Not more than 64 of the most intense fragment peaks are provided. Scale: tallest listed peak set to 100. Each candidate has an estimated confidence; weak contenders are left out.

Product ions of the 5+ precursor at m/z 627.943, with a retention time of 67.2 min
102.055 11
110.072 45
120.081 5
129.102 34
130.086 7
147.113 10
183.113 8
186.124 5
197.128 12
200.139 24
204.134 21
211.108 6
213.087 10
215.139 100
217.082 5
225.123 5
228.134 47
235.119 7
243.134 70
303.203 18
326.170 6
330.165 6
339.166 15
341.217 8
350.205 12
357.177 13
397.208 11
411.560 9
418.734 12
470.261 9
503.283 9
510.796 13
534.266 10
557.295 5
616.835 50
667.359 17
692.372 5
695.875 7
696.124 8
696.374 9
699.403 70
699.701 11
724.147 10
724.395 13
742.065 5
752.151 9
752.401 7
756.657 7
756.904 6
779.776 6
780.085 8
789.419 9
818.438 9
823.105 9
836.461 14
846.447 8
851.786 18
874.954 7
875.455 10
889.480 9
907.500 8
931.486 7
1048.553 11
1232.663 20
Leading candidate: IEINLSELKPHINGPFTPDLAHPVAEVGK
Reliability: firm
Next best: none
Formula: C143H227N37O42
Calculated mass: 3134.6764 Da
Share of listed intensity explained: 84%
Protein: Aconitate hydratase, mitochondrial (ACO2, Q99798)
Organism: Homo sapiens
Observed mass: 3134.679 Da
Explained peaks:
mz,ion
102.06,immonium E
110.07,immonium H
120.08,immonium F
129.10,y1-H2O
130.09,y1-NH3
147.11,y1
186.12,y2-H2O
197.13,internal-PV
200.14,internal-IN-CO
204.13,y2
213.09,internal-PD
215.14,a2
217.08,internal-SE
225.12,b2-H2O
228.13,internal-IN
235.12,internal-PH
243.13,b2
303.20,y3
326.17,internal-PDL
330.17,internal-LSE
339.17,internal-EIN-H2O
341.22,internal-INL
350.21,y7++
357.18,internal-EIN
397.21,internal-PDLA
411.56,y12+++
418.73,y8++
470.26,b4
503.28,y5
510.80,y10++
534.27,internal-PDLAH
616.84,y12++
667.36,y13++
699.40,y7
742.07,y21+++
789.42,y15++
836.46,y8
851.79,y24+++
874.95,y17++
875.46,y17++ isotope
889.48,y25+++
907.50,y9
931.49,y18++
1048.55,y20++
1232.66,y12

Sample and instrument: Species of origin: Homo sapiens. Experimental condition: material: ejaculated spermatozoa. Ion dissociation was performed by HCD.